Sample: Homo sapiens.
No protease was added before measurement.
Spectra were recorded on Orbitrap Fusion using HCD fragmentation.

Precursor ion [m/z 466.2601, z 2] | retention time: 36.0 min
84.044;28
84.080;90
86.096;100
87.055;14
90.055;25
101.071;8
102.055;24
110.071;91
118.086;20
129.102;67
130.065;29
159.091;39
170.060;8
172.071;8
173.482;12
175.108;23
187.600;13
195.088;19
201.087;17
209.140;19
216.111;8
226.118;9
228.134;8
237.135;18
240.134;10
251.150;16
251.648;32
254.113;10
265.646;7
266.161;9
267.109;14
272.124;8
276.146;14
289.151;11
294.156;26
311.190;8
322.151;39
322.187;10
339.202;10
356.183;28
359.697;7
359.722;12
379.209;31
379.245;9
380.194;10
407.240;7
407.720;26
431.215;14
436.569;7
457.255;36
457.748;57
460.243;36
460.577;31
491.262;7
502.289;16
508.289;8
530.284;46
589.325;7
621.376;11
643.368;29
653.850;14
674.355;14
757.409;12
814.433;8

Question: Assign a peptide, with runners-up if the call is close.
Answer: HVHGVLNGV - very high

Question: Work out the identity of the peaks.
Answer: 118.09 [y1], 175.11 [y2], 289.15 [y3], 237.14 [b2], 431.22 [b4], 216.11 [b4(2+)], 530.28 [b5], 265.65 [b5(2+)], 643.37 [b6], 322.19 [b6(2+)], 757.41 [b7], 379.21 [b7(2+)], 814.43 [b8], 407.72 [b8(2+)], 272.12 [y3-NH3], 356.18 [b3-H2O], 209.14 [a2], 502.29 [a5], 457.26 [parent-H2O(2+)], 457.75 [parent-NH3(2+)], 172.07 [int NG], 195.09 [int HG], 228.13 [int LN], 294.16 [int VHG], 407.24 [int HGVL], 86.10 [imm. L/I], 87.06 [imm. N], 110.07 [imm. H]

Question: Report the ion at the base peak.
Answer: The ion imm. L/I gives the peak at m/z 86.096; it corresponds to the immonium ion of leucine or isoleucine.

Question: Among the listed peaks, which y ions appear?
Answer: y1, y2 and y3.

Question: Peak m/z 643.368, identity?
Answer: The peak at m/z 643.368 is the ion b6, which here means the first 6 residues (HVHGVL), charge 1+.

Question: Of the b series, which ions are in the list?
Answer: b2, b4, b5, b6, b7 and b8.